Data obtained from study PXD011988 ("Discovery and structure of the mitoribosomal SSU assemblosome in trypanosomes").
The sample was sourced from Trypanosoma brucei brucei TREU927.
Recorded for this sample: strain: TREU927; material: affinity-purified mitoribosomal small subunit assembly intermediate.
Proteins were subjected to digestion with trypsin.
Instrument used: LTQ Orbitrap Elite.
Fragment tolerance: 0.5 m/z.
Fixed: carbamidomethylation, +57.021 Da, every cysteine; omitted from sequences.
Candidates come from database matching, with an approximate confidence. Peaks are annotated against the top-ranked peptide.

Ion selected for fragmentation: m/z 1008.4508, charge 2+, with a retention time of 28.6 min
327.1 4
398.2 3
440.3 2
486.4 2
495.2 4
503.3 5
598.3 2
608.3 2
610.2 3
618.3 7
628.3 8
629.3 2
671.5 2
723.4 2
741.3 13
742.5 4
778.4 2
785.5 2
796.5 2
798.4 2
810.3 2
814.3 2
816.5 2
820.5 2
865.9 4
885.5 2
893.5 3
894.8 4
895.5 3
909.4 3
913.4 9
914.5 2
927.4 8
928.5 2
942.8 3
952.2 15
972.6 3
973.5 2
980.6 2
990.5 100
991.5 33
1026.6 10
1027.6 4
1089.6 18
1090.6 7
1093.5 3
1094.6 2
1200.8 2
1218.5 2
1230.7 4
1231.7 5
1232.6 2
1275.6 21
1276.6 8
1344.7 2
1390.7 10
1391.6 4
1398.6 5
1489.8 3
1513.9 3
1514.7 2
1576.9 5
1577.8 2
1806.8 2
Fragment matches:
990.5  y8
991.5  y8 iso1
1275.6  y11
1089.6  y9
952.2  y18 2+
741.3  b8
1026.6  b11
1390.7  y12
1276.6  y11 iso1
927.4  b10
618.3  y5
1090.6  y9 iso1
503.3  y4
1398.6  b14
742.5  b8 iso1
1027.6  b11 iso1
1391.6  y12 iso1
865.9  y16-H2O 2+
909.4  b10-H2O
893.5  y7
1489.8  y13
972.6  y8-H2O
440.3  b5
928.5  b10 iso1
608.3  b7-H2O
798.4  b9
1218.5  y10
723.4  b8-H2O
Peptide call: LPGGDSVDGEVPCDDQTVR
Est. probability: 0.99
Modified residues: only the fixed ones
Precursor error: -1.6 ppm
Share of listed intensity explained: 75%
Bonds covered: 11 of 18
Protein match: CCHC-type domain-containing protein (28H13.350, Q586W3)
Species: Trypanosoma brucei
Stretches of unproven order: P2-D5, C13-D14, Q16-R19